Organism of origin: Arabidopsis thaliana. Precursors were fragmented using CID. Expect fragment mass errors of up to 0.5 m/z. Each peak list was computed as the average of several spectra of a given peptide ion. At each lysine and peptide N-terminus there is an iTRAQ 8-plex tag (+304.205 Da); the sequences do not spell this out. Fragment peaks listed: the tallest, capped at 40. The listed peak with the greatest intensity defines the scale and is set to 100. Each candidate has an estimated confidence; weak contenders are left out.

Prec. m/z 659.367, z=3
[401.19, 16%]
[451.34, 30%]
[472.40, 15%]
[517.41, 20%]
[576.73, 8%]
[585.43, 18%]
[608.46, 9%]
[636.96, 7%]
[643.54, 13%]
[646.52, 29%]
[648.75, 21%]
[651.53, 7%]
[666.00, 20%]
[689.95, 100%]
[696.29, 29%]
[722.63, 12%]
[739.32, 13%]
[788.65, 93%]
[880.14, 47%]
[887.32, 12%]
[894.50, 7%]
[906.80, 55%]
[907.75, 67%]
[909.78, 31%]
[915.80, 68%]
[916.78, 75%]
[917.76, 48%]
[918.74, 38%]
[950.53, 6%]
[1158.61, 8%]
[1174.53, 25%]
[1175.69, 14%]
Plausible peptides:
1. LVERPQNYSLAPER | 90%
Molecular formula: C80[13C]7H142N25[15N]O26; Calculated monoisotopic mass: 1975.0794 Da; Matched intensity: 29%; Order not shown by the fragments: L1-V2, P5-S9, P12-R14
Matched peaks: y3 401.19; y4 472.40; y5 585.43; y10 1174.53; y11^2+ 666.00; b2 517.41; b3 646.52; b9^2+ 696.29; b11^2+ 788.65; y10 M+1 1175.69